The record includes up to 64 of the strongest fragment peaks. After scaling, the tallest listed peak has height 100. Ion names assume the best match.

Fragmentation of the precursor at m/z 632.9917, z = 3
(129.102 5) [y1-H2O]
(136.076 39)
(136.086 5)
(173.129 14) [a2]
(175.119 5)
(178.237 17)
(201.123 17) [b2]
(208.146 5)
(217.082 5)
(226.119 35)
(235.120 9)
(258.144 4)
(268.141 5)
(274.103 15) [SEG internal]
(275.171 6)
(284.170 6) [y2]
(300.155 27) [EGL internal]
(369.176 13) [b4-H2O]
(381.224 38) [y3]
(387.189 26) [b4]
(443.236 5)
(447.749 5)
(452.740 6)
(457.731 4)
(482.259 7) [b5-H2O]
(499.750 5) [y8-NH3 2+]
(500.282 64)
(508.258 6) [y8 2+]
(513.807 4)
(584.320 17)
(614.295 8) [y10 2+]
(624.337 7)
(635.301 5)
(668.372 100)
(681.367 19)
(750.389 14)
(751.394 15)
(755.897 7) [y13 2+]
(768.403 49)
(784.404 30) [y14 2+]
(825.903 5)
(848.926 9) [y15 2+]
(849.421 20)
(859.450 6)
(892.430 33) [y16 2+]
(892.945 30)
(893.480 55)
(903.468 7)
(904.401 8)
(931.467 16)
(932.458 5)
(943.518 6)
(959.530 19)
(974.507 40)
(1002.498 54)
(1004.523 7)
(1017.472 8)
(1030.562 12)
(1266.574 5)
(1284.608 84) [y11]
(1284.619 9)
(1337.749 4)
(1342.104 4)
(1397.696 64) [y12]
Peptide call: LSEGLIGPDDRPEHPHK (0.99)
Modified residues: none; Precursor mass error: +2.3 ppm; Explained intensity: 35%; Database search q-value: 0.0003; Source protein: Spliceosome-associated protein CWC27 homolog (LOC113504105, A0A7E5WNU5); Protein's organism: Trichoplusia ni; Precursor neutral mass: 1895.953 Da; Order not shown by the fragments: P8-D9, D10-H14, H16-K17

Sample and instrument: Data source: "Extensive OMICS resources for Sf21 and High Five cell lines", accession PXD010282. Species in the dataset: Spodoptera frugiperda and Trichoplusia ni. Enzymatic digestion was performed using trypsin. Processing: isotope clusters collapsed and converted to charge 1; other peaks left as measured.